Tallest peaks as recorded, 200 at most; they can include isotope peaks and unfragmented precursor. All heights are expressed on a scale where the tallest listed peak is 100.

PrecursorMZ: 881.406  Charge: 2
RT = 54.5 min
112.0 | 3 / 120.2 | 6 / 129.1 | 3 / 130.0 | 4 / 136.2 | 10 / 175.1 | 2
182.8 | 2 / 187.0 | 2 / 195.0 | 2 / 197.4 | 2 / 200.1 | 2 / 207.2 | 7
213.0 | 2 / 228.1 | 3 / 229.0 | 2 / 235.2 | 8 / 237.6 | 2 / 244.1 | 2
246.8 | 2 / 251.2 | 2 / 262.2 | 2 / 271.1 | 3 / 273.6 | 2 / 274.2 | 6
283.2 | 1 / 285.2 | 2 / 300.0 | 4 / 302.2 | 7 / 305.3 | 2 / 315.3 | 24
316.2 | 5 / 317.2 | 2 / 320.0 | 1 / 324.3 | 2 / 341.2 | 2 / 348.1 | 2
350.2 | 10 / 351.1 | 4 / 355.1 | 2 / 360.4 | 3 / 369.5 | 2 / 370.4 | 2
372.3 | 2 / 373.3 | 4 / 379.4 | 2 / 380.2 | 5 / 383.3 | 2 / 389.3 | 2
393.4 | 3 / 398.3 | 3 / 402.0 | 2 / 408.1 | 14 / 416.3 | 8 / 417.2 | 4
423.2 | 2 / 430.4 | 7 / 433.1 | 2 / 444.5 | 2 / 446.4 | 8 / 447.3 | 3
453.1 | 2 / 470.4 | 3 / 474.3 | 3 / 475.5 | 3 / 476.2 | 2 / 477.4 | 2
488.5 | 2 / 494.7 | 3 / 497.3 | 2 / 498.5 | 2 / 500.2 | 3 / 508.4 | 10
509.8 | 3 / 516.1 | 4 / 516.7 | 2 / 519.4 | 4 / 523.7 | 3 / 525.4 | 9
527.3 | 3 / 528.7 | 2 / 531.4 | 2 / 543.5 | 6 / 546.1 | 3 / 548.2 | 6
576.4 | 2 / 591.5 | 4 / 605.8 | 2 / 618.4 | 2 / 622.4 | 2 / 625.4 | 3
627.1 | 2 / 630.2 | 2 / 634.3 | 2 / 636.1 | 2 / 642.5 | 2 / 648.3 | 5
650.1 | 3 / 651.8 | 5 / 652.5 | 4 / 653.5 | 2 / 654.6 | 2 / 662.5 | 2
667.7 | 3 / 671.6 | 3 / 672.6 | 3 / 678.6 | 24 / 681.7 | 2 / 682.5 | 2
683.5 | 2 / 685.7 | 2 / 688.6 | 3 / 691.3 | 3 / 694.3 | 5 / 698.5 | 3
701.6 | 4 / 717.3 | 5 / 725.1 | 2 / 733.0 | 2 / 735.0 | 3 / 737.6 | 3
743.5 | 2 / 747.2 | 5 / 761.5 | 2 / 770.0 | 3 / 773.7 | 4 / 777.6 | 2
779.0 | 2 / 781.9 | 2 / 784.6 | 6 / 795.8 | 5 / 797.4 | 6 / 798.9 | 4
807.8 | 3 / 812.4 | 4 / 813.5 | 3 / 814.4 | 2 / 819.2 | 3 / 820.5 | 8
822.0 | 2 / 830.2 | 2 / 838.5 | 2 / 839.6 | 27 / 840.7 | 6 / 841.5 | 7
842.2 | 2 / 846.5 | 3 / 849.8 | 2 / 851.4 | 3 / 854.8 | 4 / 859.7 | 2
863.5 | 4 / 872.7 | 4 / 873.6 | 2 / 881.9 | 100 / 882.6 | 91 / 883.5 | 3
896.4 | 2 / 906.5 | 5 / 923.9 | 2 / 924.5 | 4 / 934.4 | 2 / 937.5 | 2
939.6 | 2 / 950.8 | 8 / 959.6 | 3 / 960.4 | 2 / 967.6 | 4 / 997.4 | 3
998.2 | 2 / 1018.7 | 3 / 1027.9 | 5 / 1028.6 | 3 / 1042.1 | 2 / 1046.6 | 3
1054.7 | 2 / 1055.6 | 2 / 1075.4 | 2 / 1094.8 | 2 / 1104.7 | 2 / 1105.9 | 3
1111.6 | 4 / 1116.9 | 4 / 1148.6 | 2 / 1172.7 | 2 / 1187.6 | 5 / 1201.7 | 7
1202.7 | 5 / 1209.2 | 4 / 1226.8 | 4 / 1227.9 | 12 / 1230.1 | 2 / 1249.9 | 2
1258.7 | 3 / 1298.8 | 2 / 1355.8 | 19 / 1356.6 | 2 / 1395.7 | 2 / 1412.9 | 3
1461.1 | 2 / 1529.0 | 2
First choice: YADWDGSQPAQIDPAK - 0.99
Formula: C78H112N20O27; Theoretical neutral mass: 1760.8006 Da; Bond coverage: 11 of 15; Source protein: Phosphomannomutase (KEC54_04665, A0AAX3WJV9); Position in protein: 377-392; Species: Methylorubrum extorquens; Precursor neutral mass: 1760.797 Da; Order taken from the database: Y1-A2, P9-A10, P14-K16
Explained peaks:
m/z 207.2: a2
m/z 235.2: b2
m/z 315.3: y3
m/z 350.2: b3
m/z 351.1: b3 isotope
m/z 430.4: y4
m/z 508.4: a4
m/z 525.4: y5-H2O
m/z 543.5: y5
m/z 671.6: y6
m/z 839.6: y8
m/z 840.7: y8 isotope
m/z 872.7: parent-H2O²⁺
m/z 967.6: y9
m/z 1054.7: y10
m/z 1111.6: y11
m/z 1226.8: y12
m/z 1412.9: y13

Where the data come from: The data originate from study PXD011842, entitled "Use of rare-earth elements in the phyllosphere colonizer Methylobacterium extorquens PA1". The origin of the sample is Methylorubrum extorquens PA1. Recorded for this sample: strain: PA1; material: bacterial cells. The proteins had been digested by trypsin. Spectra were acquired by HCD fragmentation; the instrument was Orbitrap Fusion. Fragment m/z values are accurate only to about 0.5.